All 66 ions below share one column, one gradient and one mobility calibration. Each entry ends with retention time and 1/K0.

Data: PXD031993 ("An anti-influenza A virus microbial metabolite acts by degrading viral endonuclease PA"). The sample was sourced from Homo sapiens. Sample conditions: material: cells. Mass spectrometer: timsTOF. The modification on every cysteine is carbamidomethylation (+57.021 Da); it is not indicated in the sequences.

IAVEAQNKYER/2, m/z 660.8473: 11.0 min, 1/K0 0.996
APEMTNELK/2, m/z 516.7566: 18.5 min, 1/K0 0.865
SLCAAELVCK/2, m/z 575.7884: 34.0 min, 1/K0 0.897
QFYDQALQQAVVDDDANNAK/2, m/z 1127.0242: 50.7 min, 1/K0 1.277
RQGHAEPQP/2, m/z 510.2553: 6.5 min, 1/K0 0.837
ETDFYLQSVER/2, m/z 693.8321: 43.7 min, 1/K0 0.982
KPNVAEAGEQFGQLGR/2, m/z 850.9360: 30.6 min, 1/K0 1.072
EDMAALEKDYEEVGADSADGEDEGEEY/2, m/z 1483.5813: 57.4 min, 1/K0 1.348
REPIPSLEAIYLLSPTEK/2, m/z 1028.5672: 75.1 min, 1/K0 1.215
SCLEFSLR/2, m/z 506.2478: 43.9 min, 1/K0 0.850
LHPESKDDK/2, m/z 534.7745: 0.7 min, 1/K0 0.870
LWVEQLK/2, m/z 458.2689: 39.3 min, 1/K0 0.827
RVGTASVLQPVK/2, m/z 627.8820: 20.3 min, 1/K0 0.959
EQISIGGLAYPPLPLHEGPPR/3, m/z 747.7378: 68.9 min, 1/K0 0.907
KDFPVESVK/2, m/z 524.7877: 17.0 min, 1/K0 0.862
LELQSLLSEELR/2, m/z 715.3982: 76.1 min, 1/K0 0.993
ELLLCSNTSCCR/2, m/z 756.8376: 31.2 min, 1/K0 1.032
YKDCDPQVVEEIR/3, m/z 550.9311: 27.1 min, 1/K0 0.792
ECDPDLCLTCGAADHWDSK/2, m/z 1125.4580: 42.4 min, 1/K0 1.228
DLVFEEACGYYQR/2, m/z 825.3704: 52.8 min, 1/K0 1.072
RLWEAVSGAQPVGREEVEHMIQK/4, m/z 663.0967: 44.8 min, 1/K0 0.935
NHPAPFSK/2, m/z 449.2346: 7.8 min, 1/K0 0.816
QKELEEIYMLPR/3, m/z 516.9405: 47.9 min, 1/K0 0.795
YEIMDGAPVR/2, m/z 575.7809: 35.3 min, 1/K0 0.885
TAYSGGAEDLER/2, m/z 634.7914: 17.0 min, 1/K0 0.927
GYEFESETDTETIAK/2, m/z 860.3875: 35.5 min, 1/K0 1.100
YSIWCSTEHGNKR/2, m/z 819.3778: 17.2 min, 1/K0 1.068
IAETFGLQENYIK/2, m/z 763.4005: 51.8 min, 1/K0 1.037
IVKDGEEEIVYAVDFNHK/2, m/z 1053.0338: 45.5 min, 1/K0 1.241
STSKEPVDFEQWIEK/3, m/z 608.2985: 54.6 min, 1/K0 0.821
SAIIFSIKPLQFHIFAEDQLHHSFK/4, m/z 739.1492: 73.0 min, 1/K0 0.973
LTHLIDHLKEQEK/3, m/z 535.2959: 17.7 min, 1/K0 0.816
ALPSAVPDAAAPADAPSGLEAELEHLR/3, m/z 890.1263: 70.9 min, 1/K0 0.983
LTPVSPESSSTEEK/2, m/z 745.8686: 16.1 min, 1/K0 1.006
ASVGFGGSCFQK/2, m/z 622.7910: 29.7 min, 1/K0 0.930
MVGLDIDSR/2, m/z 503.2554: 38.4 min, 1/K0 0.850
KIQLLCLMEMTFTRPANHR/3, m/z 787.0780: 71.1 min, 1/K0 1.013
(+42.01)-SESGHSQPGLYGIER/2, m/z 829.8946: 32.2 min, 1/K0 1.069
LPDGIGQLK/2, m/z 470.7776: 35.9 min, 1/K0 0.819
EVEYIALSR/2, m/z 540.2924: 37.5 min, 1/K0 0.880
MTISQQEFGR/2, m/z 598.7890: 28.7 min, 1/K0 0.904
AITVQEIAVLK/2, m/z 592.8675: 56.0 min, 1/K0 0.934
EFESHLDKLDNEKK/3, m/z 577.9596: 14.6 min, 1/K0 0.858
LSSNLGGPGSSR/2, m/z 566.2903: 12.7 min, 1/K0 0.897
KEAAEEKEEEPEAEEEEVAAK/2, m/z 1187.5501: 12.4 min, 1/K0 1.250
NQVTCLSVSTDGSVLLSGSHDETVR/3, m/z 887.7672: 51.0 min, 1/K0 1.139
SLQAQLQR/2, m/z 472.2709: 16.5 min, 1/K0 0.826
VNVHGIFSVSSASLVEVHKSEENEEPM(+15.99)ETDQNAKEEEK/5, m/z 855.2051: 43.4 min, 1/K0 1.087
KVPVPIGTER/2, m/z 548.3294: 20.6 min, 1/K0 0.876
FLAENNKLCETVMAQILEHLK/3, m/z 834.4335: 82.7 min, 1/K0 1.089
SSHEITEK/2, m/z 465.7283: 5.6 min, 1/K0 0.786
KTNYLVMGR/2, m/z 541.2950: 20.2 min, 1/K0 0.875
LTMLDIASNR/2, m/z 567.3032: 48.4 min, 1/K0 0.911
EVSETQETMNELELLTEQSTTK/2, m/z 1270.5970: 72.9 min, 1/K0 1.297
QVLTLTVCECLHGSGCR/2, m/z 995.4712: 43.5 min, 1/K0 1.217
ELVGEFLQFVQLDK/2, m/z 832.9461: 86.2 min, 1/K0 1.077
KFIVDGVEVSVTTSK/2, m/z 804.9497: 46.3 min, 1/K0 1.057
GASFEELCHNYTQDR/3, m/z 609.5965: 31.9 min, 1/K0 0.837
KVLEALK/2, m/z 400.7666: 12.3 min, 1/K0 0.798
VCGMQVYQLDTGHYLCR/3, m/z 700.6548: 49.0 min, 1/K0 0.971
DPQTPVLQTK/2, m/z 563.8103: 21.3 min, 1/K0 0.872
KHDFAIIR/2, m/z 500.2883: 16.8 min, 1/K0 0.855
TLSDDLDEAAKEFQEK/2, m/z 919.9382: 58.2 min, 1/K0 1.167
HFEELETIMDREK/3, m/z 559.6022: 42.0 min, 1/K0 0.862
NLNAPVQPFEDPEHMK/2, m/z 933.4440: 42.4 min, 1/K0 1.123
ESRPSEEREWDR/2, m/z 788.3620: 8.1 min, 1/K0 0.997